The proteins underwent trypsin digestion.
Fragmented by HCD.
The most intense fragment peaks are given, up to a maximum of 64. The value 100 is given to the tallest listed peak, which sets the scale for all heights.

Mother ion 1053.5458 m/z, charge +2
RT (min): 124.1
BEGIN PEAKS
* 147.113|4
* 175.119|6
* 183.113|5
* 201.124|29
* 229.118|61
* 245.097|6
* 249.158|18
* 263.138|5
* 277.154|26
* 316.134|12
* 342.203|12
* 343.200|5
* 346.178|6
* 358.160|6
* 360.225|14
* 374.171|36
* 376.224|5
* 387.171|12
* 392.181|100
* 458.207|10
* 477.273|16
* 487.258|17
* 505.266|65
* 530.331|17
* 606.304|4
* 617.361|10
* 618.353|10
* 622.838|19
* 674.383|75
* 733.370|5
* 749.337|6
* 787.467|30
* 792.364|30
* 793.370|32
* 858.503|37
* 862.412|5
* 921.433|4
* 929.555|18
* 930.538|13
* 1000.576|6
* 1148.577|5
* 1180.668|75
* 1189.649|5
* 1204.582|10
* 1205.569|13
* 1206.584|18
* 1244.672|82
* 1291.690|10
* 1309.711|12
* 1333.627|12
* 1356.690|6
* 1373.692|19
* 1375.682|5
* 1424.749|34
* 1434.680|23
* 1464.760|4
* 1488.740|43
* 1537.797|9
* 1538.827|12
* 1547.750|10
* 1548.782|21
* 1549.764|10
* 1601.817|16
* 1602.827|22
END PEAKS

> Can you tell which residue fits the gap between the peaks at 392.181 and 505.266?
A residue mass of 113.084, that of leucine or isoleucine (L/I), matches the observed gap of 113.085.

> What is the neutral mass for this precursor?
Take the m/z, subtract 1.00728, multiply what remains by 2, and you get 2105.077 Da.

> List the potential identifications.
EVYLIDEPM(ox)AAAIGSGLNVK - 99%

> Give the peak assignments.
147.113 [y1]; 360.225 [y3]; 530.331 [y5]; 617.361 [y6]; 674.383 [y7]; 787.467 [y8]; 858.503 [y9]; 1000.576 [y11]; 1244.672 [y13]; 622.838 [y13 2+]; 1373.692 [y14]; 1488.740 [y15]; 1601.817 [y16]; 229.118 [b2]; 392.181 [b3]; 505.266 [b4]; 618.353 [b5]; 733.370 [b6]; 862.412 [b7]; 343.200 [y3-NH3]; 1180.668 [y13-CH4SO]; 1309.711 [y14-CH4SO]; 1356.690 [y14-NH3]; 374.171 [b3-H2O]; 487.258 [b4-H2O]; 201.124 [a2]; 477.273 [a4]; 245.097 [internal PM(ox)]; 249.158 [internal YL-CO]; 263.138 [internal VY]; 277.154 [internal YL]; 316.134 [internal PM(ox)A]; 342.203 [internal LID]; 358.160 [internal IDE]; 376.224 [internal VYL]; 387.171 [internal PM(ox)AA]; 458.207 [internal PM(ox)AAA]; 1602.827 [y16 isotope]

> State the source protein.
Cell shape-determining protein MreB (mreB, A0A1Z3N8Z0, Bdellovibrio bacteriovorus), residues 138 to 157.

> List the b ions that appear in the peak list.
b2, b3, b4, b5, b6 and b7.

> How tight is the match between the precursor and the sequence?
The expected m/z is 1053.5430, making the error +2.7 ppm.

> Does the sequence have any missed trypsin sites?
Zero missed sites.